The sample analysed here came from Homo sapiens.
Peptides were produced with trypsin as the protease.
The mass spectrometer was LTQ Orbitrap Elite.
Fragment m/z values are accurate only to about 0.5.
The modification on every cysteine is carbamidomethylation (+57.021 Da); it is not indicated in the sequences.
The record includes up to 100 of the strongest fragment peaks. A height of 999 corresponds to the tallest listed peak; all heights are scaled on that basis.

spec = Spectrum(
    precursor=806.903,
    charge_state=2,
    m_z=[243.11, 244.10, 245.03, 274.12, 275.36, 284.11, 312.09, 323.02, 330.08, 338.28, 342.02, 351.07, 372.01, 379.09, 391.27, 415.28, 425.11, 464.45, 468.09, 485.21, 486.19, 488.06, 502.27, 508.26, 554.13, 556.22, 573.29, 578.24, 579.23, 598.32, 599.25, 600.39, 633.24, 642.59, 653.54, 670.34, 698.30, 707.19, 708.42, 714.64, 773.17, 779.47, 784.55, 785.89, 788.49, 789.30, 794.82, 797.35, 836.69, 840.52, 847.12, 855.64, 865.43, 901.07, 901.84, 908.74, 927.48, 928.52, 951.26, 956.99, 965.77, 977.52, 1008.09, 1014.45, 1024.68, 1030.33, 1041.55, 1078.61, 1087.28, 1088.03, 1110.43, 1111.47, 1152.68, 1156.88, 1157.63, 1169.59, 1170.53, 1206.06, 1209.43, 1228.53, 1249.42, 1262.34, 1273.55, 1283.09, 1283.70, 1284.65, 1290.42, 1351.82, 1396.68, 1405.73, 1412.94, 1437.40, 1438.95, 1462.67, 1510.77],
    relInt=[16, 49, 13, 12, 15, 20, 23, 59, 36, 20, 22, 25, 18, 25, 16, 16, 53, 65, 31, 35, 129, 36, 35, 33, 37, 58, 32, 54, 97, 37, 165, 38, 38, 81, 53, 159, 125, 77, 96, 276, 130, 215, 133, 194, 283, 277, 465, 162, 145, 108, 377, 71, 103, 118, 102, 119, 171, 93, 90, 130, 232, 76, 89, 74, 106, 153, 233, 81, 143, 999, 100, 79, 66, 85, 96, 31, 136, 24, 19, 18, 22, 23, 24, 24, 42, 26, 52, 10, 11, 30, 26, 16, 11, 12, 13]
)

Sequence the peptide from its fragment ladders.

The precursor at m/z 806.903 with charge 2+ has a neutral mass of 1611.791 Da.

Series: y; read from: C-terminus; start: water plus a proton (19.018):
y? 323.02: +304.00 = unidentified residues
y? 486.19: +163.17 = Y
y? 599.25: +113.06 = L/I
y? 670.34: +71.09 = A
y? 840.52: +170.18 = a gap that may be A + V, or G + L/I (this step gives no order)
y? 927.48: +86.96 = S
y? 1041.55: +114.07 = N
y? 1170.53: +128.98 = E
y? 1283.70: +113.17 = L/I
The last y ion falls 329.10 short of MH+, which corresponds to unidentified residues

b series, N-terminal end first, starting from the mass of a proton (1.007):
b? 330.08: +329.07 = unidentified residues
b? 773.17: +443.09 = unidentified residues
b? 1014.45: +241.28 = a gap that may be K/Q + L/I (this step gives no order)
b? 1405.73: +391.28 = unidentified residues
b? 1462.67: +56.94 = G
Remainder from the last b ion to MH+ minus water: 132.12 = unidentified residues

b 1405.73 plus y 323.02 differs from the neutral mass plus two protons by 114.94 = D

These steps get as far as (329.07 Da)LENS(170.18 Da)ALYDG(132.12 Da), leaving the gaps open. L is written for L/I.

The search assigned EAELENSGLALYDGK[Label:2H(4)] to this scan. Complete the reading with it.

- EAE: calculated 329.122, observed 329.07
- GL: calculated 170.106, observed 170.18
- K[Label:2H(4)]: calculated 132.120, observed 132.12
The whole peptide comes to 1611.793 Da, against 1611.791 measured.

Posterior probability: 0.99
Peak labels: y3 at 323.02, y4 at 486.19, y5 at 599.25, y6 at 670.34, y8 at 840.52, y9 at 927.48, y9^2+ at 464.45, y10 at 1041.55, y11 at 1170.53, y12 at 1283.70, y12^2+ at 642.59, b3 at 330.08, b7 at 773.17, b10 at 1014.45, b13 at 1405.73, b14 at 1462.67, y11-H2O at 1152.68, b3-H2O at 312.09, b4-H2O at 425.11, b5-H2O at 554.13, b11-NH3 at 1110.43, b12-NH3 at 1273.55, y5 13C at 600.39, y9 13C at 928.52, b11-NH3 13C at 1111.47, y12 13C at 1284.65